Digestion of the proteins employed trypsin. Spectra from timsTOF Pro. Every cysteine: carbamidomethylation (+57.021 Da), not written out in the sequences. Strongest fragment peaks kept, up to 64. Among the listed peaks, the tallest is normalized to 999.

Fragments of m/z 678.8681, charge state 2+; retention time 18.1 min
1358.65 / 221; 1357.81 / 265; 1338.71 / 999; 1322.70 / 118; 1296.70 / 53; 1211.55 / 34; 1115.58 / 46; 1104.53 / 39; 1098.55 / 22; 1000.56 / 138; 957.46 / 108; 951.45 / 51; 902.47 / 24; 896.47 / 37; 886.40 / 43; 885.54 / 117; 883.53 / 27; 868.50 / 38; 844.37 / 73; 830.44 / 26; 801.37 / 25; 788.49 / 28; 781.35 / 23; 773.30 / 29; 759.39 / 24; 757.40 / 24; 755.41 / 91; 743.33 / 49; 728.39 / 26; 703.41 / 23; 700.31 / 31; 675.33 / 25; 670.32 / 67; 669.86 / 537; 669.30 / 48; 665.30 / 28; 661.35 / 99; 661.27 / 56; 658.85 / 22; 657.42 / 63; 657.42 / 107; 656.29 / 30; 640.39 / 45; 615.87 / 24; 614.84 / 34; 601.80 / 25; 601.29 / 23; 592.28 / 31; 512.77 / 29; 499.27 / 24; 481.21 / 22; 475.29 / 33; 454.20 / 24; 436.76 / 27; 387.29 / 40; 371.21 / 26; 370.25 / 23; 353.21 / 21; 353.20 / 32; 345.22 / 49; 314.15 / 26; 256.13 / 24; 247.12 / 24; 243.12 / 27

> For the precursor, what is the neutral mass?
With 1.00728 as the proton mass, (m/z − 1.00728) × 2 = 1355.722 Da.

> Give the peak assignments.
  370.25 y3-NH3
  614.84 y10 2+
  640.39 y5-NH3
  657.42 y5
  669.86 parent-H2O 2+
  700.31 b6
  755.41 y6-NH3
  868.50 y7-NH3
  885.54 y7
  1000.56 y8
  1098.55 y9-NH3
  1115.58 y9

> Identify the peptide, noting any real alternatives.
QLDDLDRNVLR
Confidence in the match: confident
Runners-up: none

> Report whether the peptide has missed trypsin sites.
Missed sites: 1, after R7.

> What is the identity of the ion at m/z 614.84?
The peak at m/z 614.84 is y10 2+: the last 10 residues (LDDLDRNVLR), charge 2+.

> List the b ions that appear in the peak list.
b6.